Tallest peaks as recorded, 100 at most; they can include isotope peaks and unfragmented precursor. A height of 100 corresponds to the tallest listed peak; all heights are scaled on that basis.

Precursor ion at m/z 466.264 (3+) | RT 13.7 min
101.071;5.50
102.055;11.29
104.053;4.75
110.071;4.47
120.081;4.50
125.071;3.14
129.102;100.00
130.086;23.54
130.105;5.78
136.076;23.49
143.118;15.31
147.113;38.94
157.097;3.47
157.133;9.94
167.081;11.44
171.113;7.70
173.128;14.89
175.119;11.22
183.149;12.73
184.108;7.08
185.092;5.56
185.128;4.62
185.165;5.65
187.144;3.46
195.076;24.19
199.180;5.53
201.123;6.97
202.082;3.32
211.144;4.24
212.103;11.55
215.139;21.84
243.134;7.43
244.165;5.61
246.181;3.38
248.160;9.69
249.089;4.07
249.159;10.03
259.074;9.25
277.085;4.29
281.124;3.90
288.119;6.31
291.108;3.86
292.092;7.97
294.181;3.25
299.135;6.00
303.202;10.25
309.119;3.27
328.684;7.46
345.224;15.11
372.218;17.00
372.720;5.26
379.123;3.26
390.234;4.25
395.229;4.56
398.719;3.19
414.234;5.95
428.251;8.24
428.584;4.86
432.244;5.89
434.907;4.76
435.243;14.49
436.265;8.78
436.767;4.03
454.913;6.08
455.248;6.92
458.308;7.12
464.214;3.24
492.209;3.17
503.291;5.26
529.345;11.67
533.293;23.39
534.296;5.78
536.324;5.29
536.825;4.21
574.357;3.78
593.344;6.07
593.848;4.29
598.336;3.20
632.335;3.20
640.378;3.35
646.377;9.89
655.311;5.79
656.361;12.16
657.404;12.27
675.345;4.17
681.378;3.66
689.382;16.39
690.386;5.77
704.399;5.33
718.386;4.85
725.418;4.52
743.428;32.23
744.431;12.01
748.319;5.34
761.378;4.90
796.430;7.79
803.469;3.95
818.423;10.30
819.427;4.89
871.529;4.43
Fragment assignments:
- immonium E, 102.06
- y1-H2O, 129.10
- y1-NH3, 130.09
- y1-H2O M+1, 130.11
- y1, 147.11
- a2, 184.11
- b2-NH3, 195.08
- b2, 212.10
- y2, 246.18
- internal PNS-H2O, 281.12
- internal TEG, 288.12
- internal PNS, 299.14
- y3, 303.20
- b3-NH3, 309.12
- y7 2+, 372.22
- y7 2+ M+1, 372.72
- y4-H2O, 414.23
- y12 3+, 428.25
- y12 3+ M+1, 428.58
- y4, 432.24
- y8 2+, 436.27
- y8 2+ M+1, 436.77
- y5, 533.29
- y5 M+1, 534.30
- y10 2+, 536.32
- y10 2+ M+1, 536.83
- y11 2+, 593.34
- y11 2+ M+1, 593.85
- y6, 646.38
- y7-H2O, 725.42
- y7, 743.43
- y7 M+1, 744.43
- y8, 871.53
Interpretation: NPNSIKPLTEGVK, probability 99%
Molecular formula: C61H105N17O20; Theoretical neutral mass: 1395.7722 Da; Explained intensity: 47%; Protein: Meso-diaminopimelate D-dehydrogenase (ddh, A3DDX7); Organism: Acetivibrio thermocellus; Precursor neutral mass: 1395.770 Da; Order not shown by the fragments: S4-I5
Probable co-eluting peptide: GLEEGTGLR [z=2] - b2 171.11, y1 175.12, y3 345.22, y5 503.29, y6 632.34, y7 761.38

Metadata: Recorded for this sample: organism: SEM1b microbial consortium (Ruminiclostridium thermocellum, Coprothermobacter proteolyticus, Methanothermobacter thermautotrophicus and others); material: cells from culture; medium: spruce cellulose medium; time: 13 h. The sample was digested using trypsin. Fragmentation by HCD; spectra measured on Q Exactive.